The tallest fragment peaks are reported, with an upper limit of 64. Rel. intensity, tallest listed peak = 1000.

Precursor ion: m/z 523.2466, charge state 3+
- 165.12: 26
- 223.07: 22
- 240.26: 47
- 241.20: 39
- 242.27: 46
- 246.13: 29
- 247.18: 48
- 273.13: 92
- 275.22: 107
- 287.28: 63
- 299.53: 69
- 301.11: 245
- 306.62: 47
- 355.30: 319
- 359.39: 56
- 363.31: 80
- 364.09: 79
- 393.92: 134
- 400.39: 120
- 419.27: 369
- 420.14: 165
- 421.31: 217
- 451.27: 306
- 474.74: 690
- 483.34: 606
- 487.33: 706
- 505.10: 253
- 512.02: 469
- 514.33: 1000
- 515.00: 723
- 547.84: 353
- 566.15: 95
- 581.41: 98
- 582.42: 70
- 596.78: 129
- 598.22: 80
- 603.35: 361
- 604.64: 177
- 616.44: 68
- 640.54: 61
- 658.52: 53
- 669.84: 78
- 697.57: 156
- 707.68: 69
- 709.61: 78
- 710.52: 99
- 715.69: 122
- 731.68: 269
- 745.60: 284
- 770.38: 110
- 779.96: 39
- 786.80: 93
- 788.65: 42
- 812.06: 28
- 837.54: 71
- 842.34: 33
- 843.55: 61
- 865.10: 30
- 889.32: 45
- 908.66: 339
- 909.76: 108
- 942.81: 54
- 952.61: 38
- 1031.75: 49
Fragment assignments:
359.39 y3
603.35 y5
731.68 y6
566.15 y9^2
275.22 b2
581.41 b4
709.61 b5
355.30 b5^2
837.54 b6
419.27 b6^2
483.34 b7^2
547.84 b8^2
697.57 b11^2
Putative peptide: HHYE[Methyl]QQQEDLAR
Confidence: probable
Alternatives: none
Elemental formula: C66H98N22O23 | Precursor error: +0.3 ppm | Matched intensity: 27% | Bonds covered: 9 of 11 | Order taken from the database: L10-A11

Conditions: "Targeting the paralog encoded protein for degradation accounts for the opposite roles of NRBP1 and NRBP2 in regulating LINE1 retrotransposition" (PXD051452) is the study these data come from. The sample under study is from Homo sapiens. Sample details: strain: MCF-7; material: cells; extract: immunoprecipitate, in-gel trypsin digest. The protease here was trypsin. The fragment scans are low resolution (about ±0.5 m/z).